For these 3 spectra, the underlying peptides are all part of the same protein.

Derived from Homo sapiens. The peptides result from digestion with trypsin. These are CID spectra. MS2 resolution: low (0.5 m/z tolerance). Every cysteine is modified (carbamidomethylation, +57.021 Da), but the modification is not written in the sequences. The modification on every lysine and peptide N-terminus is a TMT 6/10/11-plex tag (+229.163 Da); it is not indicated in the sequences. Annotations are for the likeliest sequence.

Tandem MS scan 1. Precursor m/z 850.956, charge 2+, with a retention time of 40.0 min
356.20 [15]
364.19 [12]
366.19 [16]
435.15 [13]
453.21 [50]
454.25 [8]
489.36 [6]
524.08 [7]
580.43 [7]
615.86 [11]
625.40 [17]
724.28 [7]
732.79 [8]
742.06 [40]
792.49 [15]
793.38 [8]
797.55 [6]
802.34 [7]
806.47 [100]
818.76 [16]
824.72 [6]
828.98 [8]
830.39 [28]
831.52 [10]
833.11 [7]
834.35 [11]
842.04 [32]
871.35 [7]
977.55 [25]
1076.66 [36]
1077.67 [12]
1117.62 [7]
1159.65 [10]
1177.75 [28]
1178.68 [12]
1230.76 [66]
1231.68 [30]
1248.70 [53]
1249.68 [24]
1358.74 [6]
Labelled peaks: y3 at 356.20, y4 at 453.21, y6 at 625.40, y7 at 724.28, y8 at 871.35, y13 at 1358.74, b6 at 830.39, b7 at 977.55, b8 at 1076.66, b9 at 1177.75, b10 at 1248.70, b12^2 at 742.06, b13^2 at 806.47, y4-H2O at 435.15, b9-H2O at 1159.65, b10-H2O at 1230.76, a6 at 802.34, precursor-H2O^2 at 842.04, y4+i at 454.25, b6+i at 831.52, b8+i at 1077.67, b9+i at 1178.68, b10-H2O+i at 1231.68, b10+i at 1249.68
Candidate: ISGETIFVTAPHEA
Reliability: 99%

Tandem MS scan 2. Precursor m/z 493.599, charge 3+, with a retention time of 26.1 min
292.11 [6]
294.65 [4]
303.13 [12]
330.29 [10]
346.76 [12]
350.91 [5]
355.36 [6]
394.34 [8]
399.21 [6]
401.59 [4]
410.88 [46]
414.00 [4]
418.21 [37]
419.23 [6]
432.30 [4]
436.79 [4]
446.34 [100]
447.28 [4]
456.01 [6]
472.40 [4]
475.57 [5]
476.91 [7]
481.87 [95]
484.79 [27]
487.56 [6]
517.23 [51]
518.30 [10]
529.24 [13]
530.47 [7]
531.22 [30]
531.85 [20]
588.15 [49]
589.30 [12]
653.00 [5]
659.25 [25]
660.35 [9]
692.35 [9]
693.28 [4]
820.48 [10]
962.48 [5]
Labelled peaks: y3 at 303.13, y4 at 418.21, y5 at 517.23, y6 at 588.15, y6^2 at 294.65, y7 at 659.25, y7^2 at 330.29, y8^2 at 394.34, b3 at 529.24, b4 at 692.35, b4^2 at 346.76, b5 at 820.48, b5^2 at 410.88, b6^2 at 446.34, b7 at 962.48, b7^2 at 481.87, b11^2 at 653.00, b8^2 or y10-H2O^2 at 531.22, precursor-H2O^3 at 487.56, y4+i at 419.23, y5+i at 518.30, y6+i at 589.30, y7+i at 660.35, b4+i at 693.28
Candidate: LGEYQAAVDGAR
Reliability: 99%

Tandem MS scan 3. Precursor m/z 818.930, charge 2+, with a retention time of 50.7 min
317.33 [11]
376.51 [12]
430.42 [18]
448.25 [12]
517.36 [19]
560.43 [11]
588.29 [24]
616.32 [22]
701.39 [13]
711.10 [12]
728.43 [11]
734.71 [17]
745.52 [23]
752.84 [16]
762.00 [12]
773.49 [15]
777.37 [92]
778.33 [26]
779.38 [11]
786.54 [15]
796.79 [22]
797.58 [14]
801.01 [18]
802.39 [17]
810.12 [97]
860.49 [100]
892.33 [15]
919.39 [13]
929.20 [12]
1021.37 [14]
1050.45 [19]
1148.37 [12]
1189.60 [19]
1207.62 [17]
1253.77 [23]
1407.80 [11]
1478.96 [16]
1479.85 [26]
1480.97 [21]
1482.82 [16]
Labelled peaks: y3 at 448.25, y6 at 777.37, y7 at 892.33, y8 at 1021.37, y10 at 1207.62, b1 at 317.33, b2 at 430.42, b3 at 517.36, b4 at 616.32, b5 at 745.52, b6 at 860.49, b9 at 1189.60, a4 at 588.29, precursor-H2O^2 at 810.12, y6+i at 778.33
Candidate: SLSVEDSLECLR
Reliability: 99%

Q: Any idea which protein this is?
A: Clathrin heavy chain 1 (CLTC, Q00610).